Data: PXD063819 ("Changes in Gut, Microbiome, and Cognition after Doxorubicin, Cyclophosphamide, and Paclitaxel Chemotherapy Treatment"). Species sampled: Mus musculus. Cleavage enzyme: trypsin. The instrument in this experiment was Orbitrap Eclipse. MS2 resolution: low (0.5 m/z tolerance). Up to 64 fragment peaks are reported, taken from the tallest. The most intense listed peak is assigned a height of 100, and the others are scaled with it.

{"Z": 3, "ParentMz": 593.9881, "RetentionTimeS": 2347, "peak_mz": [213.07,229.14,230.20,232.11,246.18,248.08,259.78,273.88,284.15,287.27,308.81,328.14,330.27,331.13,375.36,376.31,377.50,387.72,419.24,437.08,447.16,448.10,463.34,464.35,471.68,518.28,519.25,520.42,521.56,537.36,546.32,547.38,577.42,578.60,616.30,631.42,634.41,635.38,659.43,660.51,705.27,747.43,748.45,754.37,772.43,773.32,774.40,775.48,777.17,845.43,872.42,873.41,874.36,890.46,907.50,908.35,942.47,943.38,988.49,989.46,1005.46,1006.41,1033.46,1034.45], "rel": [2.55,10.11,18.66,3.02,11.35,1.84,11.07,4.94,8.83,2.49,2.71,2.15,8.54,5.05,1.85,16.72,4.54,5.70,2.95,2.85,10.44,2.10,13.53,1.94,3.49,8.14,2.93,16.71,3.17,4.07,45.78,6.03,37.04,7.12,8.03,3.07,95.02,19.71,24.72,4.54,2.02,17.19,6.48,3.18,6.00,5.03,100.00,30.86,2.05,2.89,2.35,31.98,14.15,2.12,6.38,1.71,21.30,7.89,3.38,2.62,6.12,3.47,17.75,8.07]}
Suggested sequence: (tmt)-GC(cam)VLDVC(cam)LGGGSK(tmt)
Estimated confidence: very high, 99%
Not ruled out: -
Modified residues: a TMT 6/10/11-plex tag on the N-terminus, carbamidomethylation on C2, carbamidomethylation on C7 and a TMT 6/10/11-plex tag on K13 | Molecular formula: C69[13C]8H132N18[15N]2O23S2 | Matched intensity: 76% | Backbone bonds with an ion: 12 of 12 | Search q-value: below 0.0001 | Source protein: Mucin-2 (Fcgbp, E9Q9C6) | Residues: 1484-1496 | Taxon: Mus musculus | Precursor neutral mass: 1778.942 Da
Marked peaks:
| m/z | ion |
|---|---|
| 376.31 | y1 |
| 463.34 | y2 |
| 520.42 | y3 |
| 577.42 | y4 |
| 634.41 | y5 |
| 907.50 | y7 |
| 287.27 | b1 |
| 447.16 | b2 |
| 546.32 | b3 |
| 659.43 | b4 |
| 330.27 | b4++ |
| 774.40 | b5 |
| 873.41 | b6 |
| 1033.46 | b7 |
| 616.30 | y5-H2O |
| 890.46 | y7-NH3 |
| 419.24 | a2 |
| 518.28 | a3 |
| 747.43 | y6 or y12++ |
| 377.50 | y1 iso1 |
| 448.10 | b2 iso1 |
| 464.35 | y2 iso1 |
| 521.56 | y3 iso1 |
| 547.38 | b3 iso1 |
| 578.60 | y4 iso1 |
| 635.38 | y5 iso1 |
| 660.51 | b4 iso1 |
| 775.48 | b5 iso1 |
| 874.36 | b6 iso1 |
| 908.35 | y7 iso1 |
| 1034.45 | b7 iso1 |